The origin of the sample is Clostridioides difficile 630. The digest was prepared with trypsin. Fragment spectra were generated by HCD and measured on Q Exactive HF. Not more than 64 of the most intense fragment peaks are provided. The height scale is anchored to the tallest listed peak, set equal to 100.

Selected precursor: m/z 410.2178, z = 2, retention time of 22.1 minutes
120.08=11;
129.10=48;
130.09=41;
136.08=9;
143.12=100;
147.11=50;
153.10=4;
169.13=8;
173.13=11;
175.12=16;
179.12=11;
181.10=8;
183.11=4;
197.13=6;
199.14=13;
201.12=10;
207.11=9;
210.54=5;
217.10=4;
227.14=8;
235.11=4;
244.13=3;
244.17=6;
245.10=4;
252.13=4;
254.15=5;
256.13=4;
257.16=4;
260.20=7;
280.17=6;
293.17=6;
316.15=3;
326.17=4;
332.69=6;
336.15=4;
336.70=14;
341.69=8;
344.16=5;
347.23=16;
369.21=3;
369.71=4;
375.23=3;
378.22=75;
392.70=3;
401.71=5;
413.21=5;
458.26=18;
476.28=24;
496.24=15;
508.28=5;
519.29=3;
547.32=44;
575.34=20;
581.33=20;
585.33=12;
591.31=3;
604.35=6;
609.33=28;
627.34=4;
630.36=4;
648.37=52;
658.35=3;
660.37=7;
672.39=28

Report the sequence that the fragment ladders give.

A neutral mass of 818.421 Da follows from the precursor at m/z 410.2178 with charge 2+.

Beginning at water plus a proton (19.018), read the y ions from the C-terminus:
y1 147.11: +128.09 = K
y2 260.20: +113.09 = L/I
y3 347.23: +87.03 = S
y4 476.28: +129.05 = E
y5 575.34: +99.06 = V
y6 672.39: +97.05 = P
What remains between the final y ion and the whole peptide (MH+)? 147.04 = M(+15.99)

b ions in order from the N-terminus, measured from a proton (1.007):
b2 245.10: +244.09 = possibly M(+15.99) + P (order not shown)
b3 344.16: +99.06 = V

So the match is M[Oxidation]PVESLK, and its mass works out to 818.421 Da. The masses do not tell L from I, so that choice is not read from the ladders.

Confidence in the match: 99%
Ion assignments: 378.22 [p-CH4SO^2+]; 147.11 [y1]; 129.10 [y1-H2O]; 130.09 [y1-NH3]; 609.33 [b6-CH4SO]; 672.39 [y6]; 476.28 [y4]; 575.34 [y5]; 458.26 [y4-H2O]; 347.23 [y3]; 496.24 [b5-CH4SO]; 336.70 [y6^2+]; 181.10 [b2-CH4SO]; 260.20 [y2]; 280.17 [b3-CH4SO]; 344.16 [b3]; 413.21 [PVES internal]; 401.71 [p-NH3^2+]; 326.17 [PVE internal]; 217.10 [a2]; 245.10 [b2]; 316.15 [VES internal]